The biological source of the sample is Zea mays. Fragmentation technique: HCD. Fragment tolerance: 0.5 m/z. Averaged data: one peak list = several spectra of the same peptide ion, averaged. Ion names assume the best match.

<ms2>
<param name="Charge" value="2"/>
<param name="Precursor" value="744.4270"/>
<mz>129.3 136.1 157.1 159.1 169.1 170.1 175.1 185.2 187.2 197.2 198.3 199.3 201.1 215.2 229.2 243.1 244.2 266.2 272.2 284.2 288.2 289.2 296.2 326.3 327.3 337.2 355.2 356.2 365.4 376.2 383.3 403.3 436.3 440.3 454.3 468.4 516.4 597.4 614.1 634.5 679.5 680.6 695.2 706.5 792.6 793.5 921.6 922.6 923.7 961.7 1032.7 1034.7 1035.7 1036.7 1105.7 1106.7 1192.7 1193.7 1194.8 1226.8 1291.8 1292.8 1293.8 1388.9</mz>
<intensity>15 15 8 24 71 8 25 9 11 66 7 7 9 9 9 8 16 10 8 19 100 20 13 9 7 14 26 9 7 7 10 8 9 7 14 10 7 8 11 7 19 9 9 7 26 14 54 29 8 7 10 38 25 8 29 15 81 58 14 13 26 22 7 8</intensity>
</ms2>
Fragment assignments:
175.1: y1
288.2: y2
403.3: y3
516.4: y4
679.5: y5
792.6: y6
921.6: y7
1034.7: y8
1105.7: y9
1192.7: y10
1291.8: y11
1388.9: y12
695.2: y12++
197.2: b2
296.2: b3
383.3: b4
454.3: b5
157.1: y1-H2O
365.4: b4-H2O
436.3: b5-H2O
169.1: a2
355.2: a4
136.1: imm Y
680.6: y5 iso1
793.5: y6 iso1
922.6: y7 iso1
1035.7: y8 iso1
1106.7: y9 iso1
1193.7: y10 iso1
1292.8: y11 iso1
What it could be: {"VPVSAIELYLDIR": "firm, 99%"}
PTMs: none
Matched intensity: 70%
Residues the ladder does not order: none